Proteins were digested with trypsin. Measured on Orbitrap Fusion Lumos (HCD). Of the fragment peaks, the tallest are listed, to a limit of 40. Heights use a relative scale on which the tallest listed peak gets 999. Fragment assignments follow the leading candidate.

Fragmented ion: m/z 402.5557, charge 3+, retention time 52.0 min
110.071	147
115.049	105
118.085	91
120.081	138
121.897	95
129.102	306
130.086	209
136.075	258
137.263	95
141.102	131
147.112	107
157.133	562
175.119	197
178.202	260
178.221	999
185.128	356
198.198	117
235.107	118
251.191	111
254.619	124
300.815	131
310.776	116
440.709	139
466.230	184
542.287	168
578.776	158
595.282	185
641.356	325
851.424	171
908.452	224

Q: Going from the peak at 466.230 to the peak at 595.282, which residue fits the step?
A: Taking the difference yields 129.052, in agreement with glutamate (E), residue mass 129.043.

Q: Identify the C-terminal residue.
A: It is lysine (K).

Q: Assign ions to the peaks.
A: imm F 120.08, y1-18 129.10, y1-17 130.09, y1 147.11, a2 157.13, b2 185.13, y4 466.23, y5 595.28, y7 908.45

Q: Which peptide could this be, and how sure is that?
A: LAIAK(+114.04)EFGDK
Certainty: firm
Runners-up: nothing close